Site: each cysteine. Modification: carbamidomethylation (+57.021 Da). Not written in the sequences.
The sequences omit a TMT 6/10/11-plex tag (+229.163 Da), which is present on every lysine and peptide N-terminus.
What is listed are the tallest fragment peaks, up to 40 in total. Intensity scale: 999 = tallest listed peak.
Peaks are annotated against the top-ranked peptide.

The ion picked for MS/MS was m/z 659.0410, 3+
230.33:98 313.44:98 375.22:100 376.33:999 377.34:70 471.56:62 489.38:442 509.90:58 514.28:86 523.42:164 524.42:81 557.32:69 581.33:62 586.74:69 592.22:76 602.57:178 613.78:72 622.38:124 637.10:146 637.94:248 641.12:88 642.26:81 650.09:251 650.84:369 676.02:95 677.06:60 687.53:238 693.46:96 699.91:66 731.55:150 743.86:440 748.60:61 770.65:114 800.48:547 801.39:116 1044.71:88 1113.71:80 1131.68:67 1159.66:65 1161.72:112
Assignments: 376.33 is y1 | 377.34 is y1+i | 471.56 is y2-H2O | 489.38 is y2 | 557.32 is b9-H2O^2 | 602.57 is y3 | 613.78 is b10-H2O^2 | 687.53 is b11^2 | 731.55 is y4 | 743.86 is b12^2 | 800.48 is b13^2 | 1044.71 is b8 | 1113.71 is b9-H2O | 1131.68 is b9
Best match: AGEQQETASLELLK, 99%
Modifications: only the fixed ones | Formula: C80[13C]8H149N19[15N]2O29 | Calculated monoisotopic mass: 1974.1039 Da | Mass error: -1.4 ppm | Cleavages seen: 6 of 13 | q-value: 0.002 | Protein: Nuclear mitotic apparatus protein 1 (Numa1, E9Q7G0) | Position in protein: 913-926 | Organism: Mus musculus

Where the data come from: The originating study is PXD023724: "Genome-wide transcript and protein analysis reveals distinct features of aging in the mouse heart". Species sampled: Mus musculus. Cross-sectional aging study of hearts from genetically diverse Diversity Outbred mice at 6, 12 and 18 months of age, combining transcriptome and TMT proteome data to find age-related changes and genetic loci modulating them. Ten mice of mixed age and sex were labelled per TMT 10-plex batch, and each batch was fractionated. Whole hearts lysed in SDS buffer, reduced/alkylated, methanol/chloroform precipitated, Lys-C/trypsin digested, TMT 10-plex labelled, basic reversed-phase fractionated into 24 fractions, LC-MS/MS on Orbitrap Fusion. Sample details: strain: Diversity Outbred; material: heart; mixed in run: 10 mice of ages 6, 12 and 18 months, both sexes. The peptides come from proteins digested with trypsin. MS2 spectra: CID, acquired on Orbitrap Fusion. Low-resolution MS/MS; allow 0.5 m/z on fragment masses.